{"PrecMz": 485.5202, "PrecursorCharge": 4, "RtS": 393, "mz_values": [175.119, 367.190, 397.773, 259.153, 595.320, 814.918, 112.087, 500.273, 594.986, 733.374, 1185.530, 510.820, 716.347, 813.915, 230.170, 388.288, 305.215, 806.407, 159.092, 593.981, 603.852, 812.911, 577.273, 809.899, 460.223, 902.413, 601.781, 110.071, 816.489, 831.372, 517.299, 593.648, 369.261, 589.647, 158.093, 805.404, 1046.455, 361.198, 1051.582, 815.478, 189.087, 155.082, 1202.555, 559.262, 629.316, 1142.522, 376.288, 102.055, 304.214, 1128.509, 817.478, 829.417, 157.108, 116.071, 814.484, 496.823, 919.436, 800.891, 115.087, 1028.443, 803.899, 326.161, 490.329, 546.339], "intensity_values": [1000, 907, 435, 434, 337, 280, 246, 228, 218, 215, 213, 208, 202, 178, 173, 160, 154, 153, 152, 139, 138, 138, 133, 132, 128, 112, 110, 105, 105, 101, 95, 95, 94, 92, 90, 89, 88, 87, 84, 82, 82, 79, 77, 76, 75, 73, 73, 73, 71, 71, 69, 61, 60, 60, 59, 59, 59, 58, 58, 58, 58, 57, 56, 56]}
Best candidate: [+304.2071]-K[+304.2071]GPEADSEWRR
ID confidence: 99%
Monoisotopic mass: 1938.0569 Da
Error: -2.7 ppm
Matched intensity: 61%
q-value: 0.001
Marked peaks: immonium E (102.055), immonium R-17 (112.087), internal GP (155.082), y1-18 (157.108), y1-17 (158.093), immonium W (159.092), y1 (175.119), y3^2 (259.153), intact tag (305.215), y5^2 (367.190), b1^2 (369.261), b2^2 (397.773), y7^2 (460.223), y3-17 (500.273), b4^2 (510.820), y3 (517.299), b5^2 (546.339), internal SEWR (559.262), y10^2 (601.781), b6^2 (603.852), y4-17 (629.316), y5-17 (716.347), y5 (733.374), y6-17 (831.372), y7-17 (902.413), y7 (919.436), y9-17 (1128.509), y10-17 (1185.530), y10 (1202.555)

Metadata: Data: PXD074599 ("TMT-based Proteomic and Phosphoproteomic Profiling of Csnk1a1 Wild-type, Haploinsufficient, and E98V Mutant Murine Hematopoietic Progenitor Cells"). Organism(s): Mus musculus. The sample was digested using trypsin. Fragmentation by HCD; spectra measured on Orbitrap Exploris 480.